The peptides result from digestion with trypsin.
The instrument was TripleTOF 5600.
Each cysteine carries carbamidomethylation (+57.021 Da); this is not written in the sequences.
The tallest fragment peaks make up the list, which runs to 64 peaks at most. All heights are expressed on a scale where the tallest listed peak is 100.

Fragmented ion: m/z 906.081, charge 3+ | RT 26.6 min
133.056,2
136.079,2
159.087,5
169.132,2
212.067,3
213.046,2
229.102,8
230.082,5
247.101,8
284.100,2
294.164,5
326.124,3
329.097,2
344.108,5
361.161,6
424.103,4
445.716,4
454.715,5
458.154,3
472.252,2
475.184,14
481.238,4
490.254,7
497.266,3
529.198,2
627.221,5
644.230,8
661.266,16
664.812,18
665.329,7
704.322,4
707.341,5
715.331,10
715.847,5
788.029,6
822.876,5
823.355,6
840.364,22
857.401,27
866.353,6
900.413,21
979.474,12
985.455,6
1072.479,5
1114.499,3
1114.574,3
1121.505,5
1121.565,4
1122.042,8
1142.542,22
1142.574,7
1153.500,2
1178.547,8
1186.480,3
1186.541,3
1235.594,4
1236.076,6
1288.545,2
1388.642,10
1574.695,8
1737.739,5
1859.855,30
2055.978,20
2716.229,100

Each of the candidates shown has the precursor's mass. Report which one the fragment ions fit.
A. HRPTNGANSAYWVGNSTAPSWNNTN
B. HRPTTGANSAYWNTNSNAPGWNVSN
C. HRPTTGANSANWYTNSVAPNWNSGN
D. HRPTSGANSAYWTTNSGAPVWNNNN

Answer: D

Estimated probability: 99%
Fragment matches: 247.10 is y2, 475.18 is y4, 661.27 is y5, 857.40 is y7, 985.46 is y9, 1072.48 is y10, 1186.54 is y11, 1388.64 is y13, 1574.70 is y14, 1737.74 is y15, 294.16 is b2, 454.72 is b9²⁺, 979.47 is b10, 1142.54 is b11, 664.81 is b12²⁺, 715.33 is b13²⁺, 822.88 is b15²⁺, 1859.86 is b18, 2055.98 is b20, 1121.51 is b21²⁺, 1178.55 is b22²⁺, 230.08 is y2-NH3, 458.15 is y4-NH3, 644.23 is y5-NH3, 840.36 is y7-NH3, 445.72 is b9-H2O²⁺, 481.24 is b10-H2O²⁺, 900.41 is prec-NH3³⁺, 2716.23 is prec